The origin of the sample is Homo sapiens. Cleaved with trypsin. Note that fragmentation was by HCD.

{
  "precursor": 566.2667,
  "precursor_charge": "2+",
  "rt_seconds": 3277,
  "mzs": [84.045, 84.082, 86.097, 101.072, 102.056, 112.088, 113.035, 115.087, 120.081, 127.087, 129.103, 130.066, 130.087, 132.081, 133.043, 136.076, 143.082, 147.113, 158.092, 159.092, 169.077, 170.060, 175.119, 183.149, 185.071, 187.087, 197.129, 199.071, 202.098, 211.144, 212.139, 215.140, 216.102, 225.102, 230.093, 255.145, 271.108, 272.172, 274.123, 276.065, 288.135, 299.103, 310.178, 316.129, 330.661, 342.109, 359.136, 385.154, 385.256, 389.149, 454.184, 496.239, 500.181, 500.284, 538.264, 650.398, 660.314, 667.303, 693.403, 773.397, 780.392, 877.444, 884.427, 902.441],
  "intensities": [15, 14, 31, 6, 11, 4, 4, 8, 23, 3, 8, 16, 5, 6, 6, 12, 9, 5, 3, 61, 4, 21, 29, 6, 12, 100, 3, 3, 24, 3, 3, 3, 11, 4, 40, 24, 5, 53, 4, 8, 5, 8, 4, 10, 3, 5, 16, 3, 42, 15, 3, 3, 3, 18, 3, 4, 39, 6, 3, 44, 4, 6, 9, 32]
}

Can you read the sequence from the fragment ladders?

Precursor: m/z 566.2667; charge: 2+; neutral mass: 1130.519 Da.

Start at 19.018 (water plus a proton) and follow the y series from the C-terminus:
y1 175.119: +156.101 = R
y2 272.172: +97.053 = P
y3 385.256: +113.084 = L/I
y4 500.284: +115.028 = D
y5 660.314: +160.030 = C(+57.02)
y6 773.397: +113.083 = L/I
y7 902.441: +129.044 = E
From the last y ion up to MH+: 229.09 = a gap, perhaps D + N

b ions, from the N-terminus, starting at a proton (1.007):
b? 230.093: +229.086 = a gap, perhaps D + N
b? 359.136: +129.043 = E

Result: [229.086 Da]ELC(+57.02)DLPR, incomplete where a mass is shown. Any L could be I.

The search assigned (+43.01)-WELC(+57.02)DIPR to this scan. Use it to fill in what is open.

(+43.01)-W accounts for the 229.086 gap (calc. 229.085).
Calculated mass 1130.518 Da; observed 1130.519 Da.

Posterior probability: 0.99
What each peak is:
mz,ion
84.045,E-H2O immonium
86.097,L/I immonium
102.056,E immonium
112.088,R-NH3 immonium
133.043,C(cam) immonium
158.092,y1-NH3
159.092,W immonium
175.119,y1
183.149,IP-CO internal
202.098,a1
211.144,IP internal
230.093,b1
255.145,y2-NH3
272.172,y2
274.123,LC(+57.02) internal
276.065,C(+57.02)D internal
330.661,y5++
359.136,b2
385.256,y3
389.149,LC(+57.02)D internal
500.284,y4
660.314,y5
773.397,y6
884.427,y7-H2O
902.441,y7